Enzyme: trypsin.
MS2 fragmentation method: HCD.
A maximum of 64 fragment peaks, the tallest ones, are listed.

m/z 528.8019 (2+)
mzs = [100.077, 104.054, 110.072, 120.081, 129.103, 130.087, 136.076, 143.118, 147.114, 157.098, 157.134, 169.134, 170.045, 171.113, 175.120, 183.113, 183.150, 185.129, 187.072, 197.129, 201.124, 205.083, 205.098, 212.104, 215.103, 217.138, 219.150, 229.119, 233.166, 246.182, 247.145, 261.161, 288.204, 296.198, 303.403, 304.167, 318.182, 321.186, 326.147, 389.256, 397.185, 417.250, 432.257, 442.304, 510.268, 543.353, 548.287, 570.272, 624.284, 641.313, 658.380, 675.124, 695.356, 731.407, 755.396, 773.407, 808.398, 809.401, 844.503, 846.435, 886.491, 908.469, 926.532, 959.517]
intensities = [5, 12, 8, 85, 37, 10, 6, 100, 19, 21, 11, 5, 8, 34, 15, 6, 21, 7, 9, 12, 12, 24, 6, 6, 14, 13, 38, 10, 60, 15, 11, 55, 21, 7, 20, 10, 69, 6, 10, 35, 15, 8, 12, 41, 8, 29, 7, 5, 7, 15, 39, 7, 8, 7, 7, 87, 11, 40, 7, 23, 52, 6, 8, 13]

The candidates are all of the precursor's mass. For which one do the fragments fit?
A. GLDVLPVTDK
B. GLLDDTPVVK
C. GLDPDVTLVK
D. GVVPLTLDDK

B
Matched b and y ions stand at 3 for A, 8 for B, 4 for C and 2 for D.

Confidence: firm
Ion assignments:
129.10 → y1-18
130.09 → y1-17
143.12 → a2
147.11 → y1
171.11 → b2
246.18 → y2
296.20 → int(PVV)
442.30 → y4
543.35 → y5
658.38 → y6
755.40 → y7-18
773.41 → y7
886.49 → y8